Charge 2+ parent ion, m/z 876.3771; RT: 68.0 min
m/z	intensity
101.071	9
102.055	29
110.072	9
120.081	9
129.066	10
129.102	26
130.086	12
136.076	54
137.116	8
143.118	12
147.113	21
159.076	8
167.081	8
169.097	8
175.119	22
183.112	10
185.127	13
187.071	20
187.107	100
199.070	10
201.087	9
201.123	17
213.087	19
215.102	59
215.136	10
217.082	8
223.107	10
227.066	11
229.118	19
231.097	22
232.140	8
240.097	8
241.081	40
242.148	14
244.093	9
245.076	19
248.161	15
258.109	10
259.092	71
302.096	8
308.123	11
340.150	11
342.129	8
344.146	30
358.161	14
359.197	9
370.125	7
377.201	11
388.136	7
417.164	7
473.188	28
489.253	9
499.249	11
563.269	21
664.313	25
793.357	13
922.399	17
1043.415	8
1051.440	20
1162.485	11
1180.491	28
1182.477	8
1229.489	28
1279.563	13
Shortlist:
#1 DVEEVEEEETGEETK (prob. 99%)
Modified residues: none
Monoisotopic mass: 1750.7269 Da
Error: +7.3 ppm
Matched intensity: 47%
Source protein: Nucleosome assembly protein 1-like 1 (NAP1L1, P55209)
Position in protein: 18-32
Taxon: Homo sapiens
Precursor neutral mass: 1750.740 Da
Residues the ladder does not order: D1-V2, G11-E12
Peak assignments: imm E = 102.06, y1-H2O = 129.10, y1-NH3 = 130.09, y1 = 147.11, a2 = 187.11, b2 = 215.10, y2 = 248.16, internal VEE-H2O = 340.15, b3 = 344.15, internal VEE = 358.16, y3-H2O = 359.20, internal EEE-H2O = 370.13, y3 = 377.20, internal EEE = 388.14, internal EETG = 417.16, b4 = 473.19, y5 = 563.27, y6 = 664.31, y7 = 793.36, y8 = 922.40, y9 = 1051.44, y10-H2O = 1162.49, y10 = 1180.49, y11 = 1279.56

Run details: The sample was sourced from Homo sapiens. Sample conditions: material: breast tumour tissue (FFPE) spiked with super-SILAC mix. The data were collected using HCD fragmentation.